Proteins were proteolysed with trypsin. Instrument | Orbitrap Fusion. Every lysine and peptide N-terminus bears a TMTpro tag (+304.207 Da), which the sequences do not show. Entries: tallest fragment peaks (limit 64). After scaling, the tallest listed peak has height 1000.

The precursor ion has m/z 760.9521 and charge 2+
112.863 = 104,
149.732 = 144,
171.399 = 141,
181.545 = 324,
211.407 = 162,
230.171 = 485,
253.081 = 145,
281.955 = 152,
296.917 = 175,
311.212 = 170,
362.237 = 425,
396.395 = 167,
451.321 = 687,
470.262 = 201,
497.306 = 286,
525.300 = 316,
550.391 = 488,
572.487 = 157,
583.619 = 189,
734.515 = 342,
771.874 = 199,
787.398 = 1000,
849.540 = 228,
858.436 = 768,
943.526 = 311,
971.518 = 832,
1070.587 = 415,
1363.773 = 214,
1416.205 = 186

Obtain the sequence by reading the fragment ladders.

With m/z 760.9521 and charge 2+, the precursor has a neutral mass of 1519.890 Da.

Reading from the C-terminal end, the y series starts at water plus a proton (19.018):
y1 451.321: +432.303 = K(+304.21)
y2 550.391: +99.070 = V
y4 734.515: +184.124 = a gap that could be A + L/I
y5 849.540: +115.025 = D
From the final y ion to the full peptide (MH+): 671.36 = an unread stretch

The b ions, taken from the N-terminus, build up from a proton (1.007):
b1 362.237: +361.230 = G with the terminal +304.21
b2 525.300: +163.063 = Y
b4 787.398: +262.098 = a gap that could be D + F, or M + M
b5 858.436: +71.038 = A
b6 971.518: +113.082 = L/I
b7 1070.587: +99.069 = V
From the final b ion to the full peptide (MH+, water subtracted): 432.30 = K(+304.21)

b 525.300 plus y 849.540 differs from the neutral mass plus two protons by 147.06 = F

matched_peptide = GYFDALVK; calculated_mass = 1519.890 Da. The ladders do not distinguish L from I.

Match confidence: confident, 99%
Peak labels: 362.237 b1, 451.321 y1, 497.306 a2, 525.300 b2, 550.391 y2, 734.515 y4, 787.398 b4, 849.540 y5, 858.436 b5, 943.526 a6, 971.518 b6, 1070.587 b7